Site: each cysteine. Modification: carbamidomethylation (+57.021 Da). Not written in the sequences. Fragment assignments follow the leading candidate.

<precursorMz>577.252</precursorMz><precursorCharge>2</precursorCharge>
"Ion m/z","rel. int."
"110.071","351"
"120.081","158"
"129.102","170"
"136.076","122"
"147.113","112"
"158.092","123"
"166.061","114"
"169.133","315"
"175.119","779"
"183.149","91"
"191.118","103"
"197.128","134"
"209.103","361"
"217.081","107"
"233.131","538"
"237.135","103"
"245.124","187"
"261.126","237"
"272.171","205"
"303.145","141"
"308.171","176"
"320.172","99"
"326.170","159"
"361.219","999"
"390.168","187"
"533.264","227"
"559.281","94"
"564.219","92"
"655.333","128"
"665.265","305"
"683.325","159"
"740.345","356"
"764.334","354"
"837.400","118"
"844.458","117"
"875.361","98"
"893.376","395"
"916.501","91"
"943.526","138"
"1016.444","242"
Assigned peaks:
175.119	y1 +R
564.219	y4 +CND
665.265	y5 +T
764.334	y6 +V
893.376	y7 +E
261.126	b2 +M(ox)L
390.168	b3 +E
158.092	y1-NH3
875.361	y7-H2O
197.128	b2-CH4SO
326.170	b3-CH4SO
233.131	a2
Peptide: M(ox)LEVTCNDR 0.99
Modified residues: oxidation on M1
Calculated monoisotopic mass: 1152.4903 Da
Intensity explained: 38%
Cleavages seen: 5 of 8
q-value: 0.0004
From protein: Ubiquitin-like protein 5 (LOC118262442, A0A2H1VA72)
Residues: 1-9
Species: Spodoptera frugiperda
Order not fixed by the main ion series: M1-L2, C6-D8

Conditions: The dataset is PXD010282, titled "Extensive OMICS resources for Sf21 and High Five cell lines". Species in the dataset: Spodoptera frugiperda and Trichoplusia ni. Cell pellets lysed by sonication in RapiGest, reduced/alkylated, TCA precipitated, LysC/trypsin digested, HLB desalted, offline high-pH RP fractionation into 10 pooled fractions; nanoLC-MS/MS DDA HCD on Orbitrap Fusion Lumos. Sample conditions: strain: Sf21; material: cells; extract: tryptic peptides, high pH reversed-phase prefractionated; method: MaxQuant Andromeda peak list, HCD FTMS. Proteins were subjected to digestion with trypsin. Fragments with a clear isotope pattern were recalculated as singly charged ions.